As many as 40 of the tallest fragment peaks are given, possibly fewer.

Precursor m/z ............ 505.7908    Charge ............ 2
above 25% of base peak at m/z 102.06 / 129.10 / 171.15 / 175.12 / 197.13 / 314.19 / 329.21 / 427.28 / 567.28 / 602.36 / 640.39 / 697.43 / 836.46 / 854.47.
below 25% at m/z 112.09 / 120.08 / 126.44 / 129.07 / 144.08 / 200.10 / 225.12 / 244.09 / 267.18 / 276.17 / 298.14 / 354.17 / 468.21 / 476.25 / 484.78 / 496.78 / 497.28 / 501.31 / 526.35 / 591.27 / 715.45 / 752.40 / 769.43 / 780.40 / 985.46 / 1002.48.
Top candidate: [Gln->pyro-Glu]-QIENVLRR
Estimated probability: 0.99
Modified residues: cyclisation to pyroglutamate on the N-terminus; Calculated monoisotopic mass: 1009.5669 Da; Precursor error: +0.2 ppm; Source protein: Eukaryotic translation initiation factor 2 subunit 2 (EIF2S2, P20042); Species: Homo sapiens; Neutral mass: 1009.567 Da; Order not fixed by the main ion series: Q1-I2, L6-R7
Fragment ions: 102.06 [imm(E)], 112.09 [imm(R-NH3)], 175.12 [y1], 197.13 [a2], 225.12 [b2], 244.09 [int. EN], 314.19 [y2-NH3], 329.21 [y5++], 354.17 [b3], 427.28 [y3-NH3], 468.21 [b4], 496.78 [parent-H2O++], 497.28 [parent-NH3++], 526.35 [y4-NH3], 567.28 [b5], 640.39 [y5-NH3], 769.43 [y6-NH3], 836.46 [b7]

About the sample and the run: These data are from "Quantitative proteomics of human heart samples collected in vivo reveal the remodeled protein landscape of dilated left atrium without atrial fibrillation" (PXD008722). Source organism: Homo sapiens. Conditions of this sample: material: right atrium biopsy; clinical group: mitral valve regurgitation; fraction: 3. The peptides come from proteins digested with trypsin. The instrument in this experiment was Q Exactive; ions were fragmented by HCD.